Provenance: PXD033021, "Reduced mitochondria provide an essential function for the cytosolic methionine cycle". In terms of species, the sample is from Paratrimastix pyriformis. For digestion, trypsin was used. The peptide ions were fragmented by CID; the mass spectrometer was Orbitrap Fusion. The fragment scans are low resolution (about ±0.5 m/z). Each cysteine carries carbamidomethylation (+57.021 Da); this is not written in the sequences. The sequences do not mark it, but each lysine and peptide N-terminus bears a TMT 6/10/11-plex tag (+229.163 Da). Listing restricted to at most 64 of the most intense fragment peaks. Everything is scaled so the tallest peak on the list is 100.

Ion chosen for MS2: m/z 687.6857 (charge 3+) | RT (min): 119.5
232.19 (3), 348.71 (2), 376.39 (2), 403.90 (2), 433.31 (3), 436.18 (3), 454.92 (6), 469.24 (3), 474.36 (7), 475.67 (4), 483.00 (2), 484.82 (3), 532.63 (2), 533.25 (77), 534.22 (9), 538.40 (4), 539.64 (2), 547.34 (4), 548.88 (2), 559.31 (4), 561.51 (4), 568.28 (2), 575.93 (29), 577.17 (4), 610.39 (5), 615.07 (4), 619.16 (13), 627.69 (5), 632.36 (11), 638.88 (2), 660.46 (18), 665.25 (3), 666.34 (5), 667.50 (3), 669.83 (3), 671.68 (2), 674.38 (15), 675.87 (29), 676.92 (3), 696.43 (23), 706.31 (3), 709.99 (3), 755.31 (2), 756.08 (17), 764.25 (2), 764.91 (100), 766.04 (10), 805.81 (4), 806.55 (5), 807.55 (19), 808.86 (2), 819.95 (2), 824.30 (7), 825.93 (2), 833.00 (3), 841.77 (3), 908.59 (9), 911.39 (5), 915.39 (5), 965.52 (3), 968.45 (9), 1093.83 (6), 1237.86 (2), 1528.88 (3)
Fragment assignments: 232.19: y2 +GR | 436.18: y4 +GM[Oxidation] | 533.25: y5 +P | 696.43: y6 +Y | 348.71: y6(2+) | 911.39: y8 +SQ | 968.45: y9 +G | 484.82: y9(2+) | 548.88: y10(2+) +Q | 561.51: b3 +LAF | 660.46: b4 +V | 807.55: b5 +F | 908.59: b6 +T | 965.52: b7 +G | 547.34: b8(2+) +Q | 575.93: b9(2+) +G | 1528.88: b12 +SQY | 764.91: b12(2+) | 568.28: y11-18(2+) | 538.40: b8-18(2+) | 610.39: b10-18(2+) | 674.38: b11-18(2+) | 756.08: b12-18(2+) | 833.00: b14-18(2+) | 534.22: y5 iso1
Best match: LAFVFTGQGSQYPGM[Oxidation]GR
Match confidence: very high, 99%
Modifications: oxidation on M15; Formula: C90[13C]4H142N23[15N]O26S; Precursor mass error: +0.0 ppm; Explained intensity: 67%; Backbone bonds with an ion: 11 of 16; Measured neutral mass: 2060.035 Da